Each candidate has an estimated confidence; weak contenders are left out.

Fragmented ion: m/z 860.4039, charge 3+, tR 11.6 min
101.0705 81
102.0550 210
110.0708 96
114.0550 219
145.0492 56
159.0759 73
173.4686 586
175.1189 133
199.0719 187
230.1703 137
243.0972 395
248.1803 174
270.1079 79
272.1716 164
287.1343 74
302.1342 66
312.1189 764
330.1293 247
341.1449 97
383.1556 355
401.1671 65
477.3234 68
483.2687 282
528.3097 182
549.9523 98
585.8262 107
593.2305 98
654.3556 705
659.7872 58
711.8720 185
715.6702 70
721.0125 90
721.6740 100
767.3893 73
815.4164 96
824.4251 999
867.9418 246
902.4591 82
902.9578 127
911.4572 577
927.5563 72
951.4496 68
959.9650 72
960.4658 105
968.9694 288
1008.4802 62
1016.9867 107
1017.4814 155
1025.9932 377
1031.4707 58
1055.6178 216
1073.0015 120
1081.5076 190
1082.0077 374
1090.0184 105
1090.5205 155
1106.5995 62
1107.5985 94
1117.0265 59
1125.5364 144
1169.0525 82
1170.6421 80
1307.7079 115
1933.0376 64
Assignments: y1 +R at 175.1189 | y2 +P at 272.1716 | y4 +PN at 483.2687 | y6 +SK(+229.16) at 927.5563 | y7 +Q at 1055.6178 | y7(2+) at 528.3097 | y8 +D at 1170.6421 | y8(2+) at 585.8262 | y9 +H at 1307.7079 | y9(2+) at 654.3556 | y10(2+) +D at 711.8720 | y12(2+) +PQ at 824.4251 | y13(2+) +S at 867.9418 | y14(2+) +S at 911.4572 | y15(2+) +D at 968.9694 | y16(2+) +N at 1025.9932 | y17(2+) +Q at 1090.0184 | y18(2+) +A at 1125.5364 | y19(2+) +S at 1169.0525 | b1 +(+42.01)-A at 114.0550 | b2 +E at 243.0972 | b3 +S at 330.1293 | b4 +A at 401.1671 | y11-NH3(2+) at 767.3893 | y12-H2O(2+) at 815.4164 | y14-H2O(2+) at 902.4591 | y15-H2O(2+) at 959.9650 | y15-NH3(2+) at 960.4658 | y16-H2O(2+) at 1016.9867 | y16-NH3(2+) at 1017.4814 | y17-NH3(2+) at 1081.5076 | y18-NH3(2+) at 1117.0265 | b3-H2O at 312.1189 | b4-H2O at 383.1556 | a3 at 302.1342 | int. SA at 159.0759 | int. SAQ at 287.1343 | int. PQD at 341.1449 | int. PQDHD at 593.2305 | imm Q at 101.0705 | imm E at 102.0550 | imm H at 110.0708 | whole tag at 230.1703 | y14-H2O(2+) iso1 at 902.9578 | y17-NH3(2+) iso1 at 1082.0077 | y17(2+) iso1 at 1090.5205
Leading candidate: (+42.01)-AESAQNDSSPQDHDQSK(+229.16)PNPR (99%)
Formula: C101[13C]4H164N33[15N]O42
Precursor error: +2.0 ppm
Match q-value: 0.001
From protein: Uncharacterized protein (CTHT_0027360, G0S742)
Species: Chaetomium thermophilum
Order not fixed by the main ion series: P10-Q11, S16-K17, P18-N19

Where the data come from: Derived from Thermochaetoides thermophila. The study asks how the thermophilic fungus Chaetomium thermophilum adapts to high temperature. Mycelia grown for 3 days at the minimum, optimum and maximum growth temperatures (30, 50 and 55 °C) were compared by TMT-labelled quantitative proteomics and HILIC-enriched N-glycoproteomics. Sample conditions: strain: CGMCC 3.17990; material: mycelium; medium: CCM medium; time: 3 days growth; temperature: 30, 50 and 55 °C mixed in one TMT set; fraction: 4. Proteins were digested with trypsin. The fragmentation method was HCD, and the measurements were made on Q Exactive Plus.